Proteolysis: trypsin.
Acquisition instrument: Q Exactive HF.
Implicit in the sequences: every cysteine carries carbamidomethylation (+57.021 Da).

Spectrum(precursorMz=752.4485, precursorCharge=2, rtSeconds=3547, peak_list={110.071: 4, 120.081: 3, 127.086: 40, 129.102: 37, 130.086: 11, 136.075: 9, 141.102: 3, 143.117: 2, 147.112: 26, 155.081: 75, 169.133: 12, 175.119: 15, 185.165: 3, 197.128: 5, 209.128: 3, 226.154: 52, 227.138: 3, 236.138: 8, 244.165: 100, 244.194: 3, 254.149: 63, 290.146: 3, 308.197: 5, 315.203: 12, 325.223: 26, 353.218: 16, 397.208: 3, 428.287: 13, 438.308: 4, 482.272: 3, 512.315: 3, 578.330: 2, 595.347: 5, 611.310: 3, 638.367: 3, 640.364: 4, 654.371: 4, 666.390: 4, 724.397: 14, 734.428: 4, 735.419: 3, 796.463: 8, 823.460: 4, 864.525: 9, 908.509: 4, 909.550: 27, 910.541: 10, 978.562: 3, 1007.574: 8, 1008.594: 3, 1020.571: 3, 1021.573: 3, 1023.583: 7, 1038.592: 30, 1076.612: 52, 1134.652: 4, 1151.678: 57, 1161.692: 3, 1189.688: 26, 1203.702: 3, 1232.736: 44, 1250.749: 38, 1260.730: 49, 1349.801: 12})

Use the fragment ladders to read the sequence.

The precursor's neutral mass is 1502.882 Da, given m/z 752.4485 and charge 2+.

y ladder as read from the C-terminus, with water plus a proton (19.018) as the base:
y1 147.112: +128.094 = K
y2 244.165: +97.053 = P
y3 315.203: +71.038 = A
y4 428.287: +113.084 = L/I
y6 640.364: +212.077 = a gap that fits D + P (order open)
y7 796.463: +156.099 = R
y8 909.550: +113.087 = L/I
y9 1038.592: +129.042 = E
y10 1151.678: +113.086 = L/I
y11 1250.749: +99.071 = V
y12 1349.801: +99.052 = V
Gap from the last y ion to MH+: 154.09 = a gap that fits G + P (order open)

b series | from N-terminus | start H+ (1.007):
b2 155.081: +154.074 = a gap that fits G + P (order open)
b3 254.149: +99.068 = V
b4 353.218: +99.069 = V
b6 595.347: +242.129 = a gap that fits E + L/I, or K + N (order open)
b8 864.525: +269.178 = a gap that fits L/I + R (order open)
b10 1076.612: +212.087 = a gap that fits D + P (order open)
b11 1189.688: +113.076 = L/I
b12 1260.730: +71.042 = A
Gap between the last b ion and the whole peptide (MH+, less water): 225.15 = a gap that fits K + P (order open)

The steps fix [gap 154.074]VVLELR[gap 212.087]LAPK, where a mass stands for residues that they leave open. Leu and Ile weigh the same, so both are written L.

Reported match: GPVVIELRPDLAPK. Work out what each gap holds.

154.074: GP, 154.074 by calculation
212.087: PD, 212.080 by calculation
Its calculated mass is 1502.882 Da, and the precursor gives 1502.882.

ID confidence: very high
Identified fragments: a2+ = 127.086 | y1-H2O+ = 129.102 | y1-NH3+ = 130.086 | y1+ = 147.112 | b2+ = 155.081 | internal-PV-CO = 169.133 | internal-PV = 197.128 | a3+ = 226.154 | y2-NH3+ = 227.138 | b3-H2O+ = 236.138 | y2+ = 244.165 | b3+ = 254.149 | y3+ = 315.203 | a4+ = 325.223 | b4+ = 353.218 | internal-PDLA = 397.208 | y4+ = 428.287 | internal-LRPD = 482.272 | internal-IELR = 512.315 | b6+ = 595.347 | y6+ = 640.364 | y7+ = 796.463 | b8+ = 864.525 | y8+ = 909.550 | y9-NH3+ = 1021.573 | y9+ = 1038.592 | b10+ = 1076.612 | y10-NH3+ = 1134.652 | y10+ = 1151.678 | a11+ = 1161.692 | b11+ = 1189.688 | y11-H2O+ = 1232.736 | y11+ = 1250.749 | b12+ = 1260.730 | y12+ = 1349.801